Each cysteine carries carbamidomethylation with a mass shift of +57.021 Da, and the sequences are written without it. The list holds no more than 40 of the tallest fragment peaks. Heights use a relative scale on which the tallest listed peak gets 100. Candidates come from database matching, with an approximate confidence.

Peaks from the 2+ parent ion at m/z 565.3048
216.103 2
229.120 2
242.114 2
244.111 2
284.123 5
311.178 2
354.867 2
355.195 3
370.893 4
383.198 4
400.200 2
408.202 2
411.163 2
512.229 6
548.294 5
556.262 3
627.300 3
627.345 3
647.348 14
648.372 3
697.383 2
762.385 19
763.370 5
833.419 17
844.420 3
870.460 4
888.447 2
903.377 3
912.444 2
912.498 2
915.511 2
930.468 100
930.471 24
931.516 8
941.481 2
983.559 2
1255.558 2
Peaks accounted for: 548.294 [y4], 647.348 [y5], 762.385 [y6], 833.419 [y7], 930.471 [y8], 408.202 [y7-H2O²⁺], 912.444 [y8-H2O], 284.123 [int(PAD)]
Sequence: AKPADVEMLR - 99%
Modified residues: none; Theoretical neutral mass: 1128.5961 Da; Mass error: -1.0 ppm; Share of listed intensity explained: 34%; Bond coverage: 5 of 9; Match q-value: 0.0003; Neutral mass: 1128.595 Da

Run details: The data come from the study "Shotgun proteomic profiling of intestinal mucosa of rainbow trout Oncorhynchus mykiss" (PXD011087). This one is from Oncorhynchus mykiss. Sample details: material: posterior intestinal mucosa; treatment: mock exposure (sterile tryptic soya broth); time: 3 days post exposure; extract: FASP tryptic digest. The digestion used trypsin. The peptides were measured on TripleTOF 5600.